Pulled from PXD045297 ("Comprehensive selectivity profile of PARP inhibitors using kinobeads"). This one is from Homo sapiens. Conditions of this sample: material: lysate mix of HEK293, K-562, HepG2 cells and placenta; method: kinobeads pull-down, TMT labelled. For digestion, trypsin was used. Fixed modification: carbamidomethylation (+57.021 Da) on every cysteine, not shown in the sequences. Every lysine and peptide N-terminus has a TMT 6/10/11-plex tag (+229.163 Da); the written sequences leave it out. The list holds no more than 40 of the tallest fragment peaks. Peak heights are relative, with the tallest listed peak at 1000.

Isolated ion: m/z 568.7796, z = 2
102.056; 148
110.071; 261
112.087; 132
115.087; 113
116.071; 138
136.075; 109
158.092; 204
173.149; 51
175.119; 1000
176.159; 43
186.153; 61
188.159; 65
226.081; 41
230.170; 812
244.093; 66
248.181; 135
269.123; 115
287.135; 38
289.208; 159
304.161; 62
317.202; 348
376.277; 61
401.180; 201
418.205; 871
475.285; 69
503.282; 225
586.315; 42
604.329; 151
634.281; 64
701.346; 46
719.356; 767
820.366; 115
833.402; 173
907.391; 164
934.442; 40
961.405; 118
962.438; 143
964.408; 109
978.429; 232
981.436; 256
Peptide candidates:
1. SWTDNER, probability 0.99
Error: -1.3 ppm
Matched intensity: 74%
Cleavages seen: 6 of 6
Precursor neutral mass: 1135.545 Da
Cleavage: one end was not made by the enzyme
Residues whose order the peaks leave open: none
Identified fragments:
Imm-E: 102.056
Imm-R-NH3: 112.087
y1-NH3: 158.092
y1: 175.119
NE-H2O internal: 226.081
tag ion: 230.170
NE internal: 244.093
y2-NH3: 287.135
a1: 289.208
y2: 304.161
b1: 317.202
y3-NH3: 401.180
y3: 418.205
a2: 475.285
b2: 503.282
b3-H2O: 586.315
b3: 604.329
y5: 634.281
b4-H2O: 701.346
b4: 719.356
y6: 820.366
b5: 833.402
a6: 934.442
b6: 962.438